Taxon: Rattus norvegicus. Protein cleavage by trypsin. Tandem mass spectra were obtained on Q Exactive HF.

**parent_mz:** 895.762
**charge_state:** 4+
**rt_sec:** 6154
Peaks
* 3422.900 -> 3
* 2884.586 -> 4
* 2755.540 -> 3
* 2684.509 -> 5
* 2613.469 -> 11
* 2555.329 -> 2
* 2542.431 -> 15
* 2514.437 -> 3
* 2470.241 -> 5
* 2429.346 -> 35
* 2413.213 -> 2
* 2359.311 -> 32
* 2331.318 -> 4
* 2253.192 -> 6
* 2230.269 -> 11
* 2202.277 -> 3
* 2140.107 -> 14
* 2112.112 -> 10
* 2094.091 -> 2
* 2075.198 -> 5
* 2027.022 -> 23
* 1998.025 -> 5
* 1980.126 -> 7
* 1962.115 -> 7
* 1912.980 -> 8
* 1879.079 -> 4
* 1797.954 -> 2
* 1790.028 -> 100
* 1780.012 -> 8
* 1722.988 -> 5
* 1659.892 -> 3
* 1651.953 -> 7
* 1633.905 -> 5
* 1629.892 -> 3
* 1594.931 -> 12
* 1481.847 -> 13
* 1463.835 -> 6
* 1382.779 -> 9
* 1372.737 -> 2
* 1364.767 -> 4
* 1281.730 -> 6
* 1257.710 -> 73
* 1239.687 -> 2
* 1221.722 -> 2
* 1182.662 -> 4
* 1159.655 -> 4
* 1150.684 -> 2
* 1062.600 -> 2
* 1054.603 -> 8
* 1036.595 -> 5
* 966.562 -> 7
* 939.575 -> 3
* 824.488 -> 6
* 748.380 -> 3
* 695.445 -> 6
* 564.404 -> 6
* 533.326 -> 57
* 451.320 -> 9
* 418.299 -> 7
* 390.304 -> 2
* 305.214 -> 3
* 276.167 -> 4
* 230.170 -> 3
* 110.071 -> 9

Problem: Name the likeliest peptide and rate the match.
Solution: [TMTpro]-SK[TMTpro]DDQVTVIGAGVTLHEALAAAEMLK[TMTpro]
Match confidence: firm, 99%
Alternative assignments: n/a

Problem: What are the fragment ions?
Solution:
110.071 H immonium
305.214 cleaved tag
451.320 y1
564.404 y2
695.445 y3
824.488 y4
939.575 b3
966.562 y6
1036.595 b4-H2O
1054.603 b4
1150.684 y8
1182.662 b5
1221.722 y9
1281.730 b6
1364.767 b7-H2O
1382.779 b7
1463.835 b8-H2O
1481.847 b8
1594.931 b9
1651.953 b10
1722.988 b11
1780.012 b12
1879.079 b13
1962.115 b14-H2O
1980.126 b14
2075.198 b15-H2O
2202.277 a16
2230.269 b16
2331.318 a17
2359.311 b17

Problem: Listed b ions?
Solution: b3, b4, b5, b6, b7, b8, b9, b10, b11, b12, b13, b14, b16 and b17.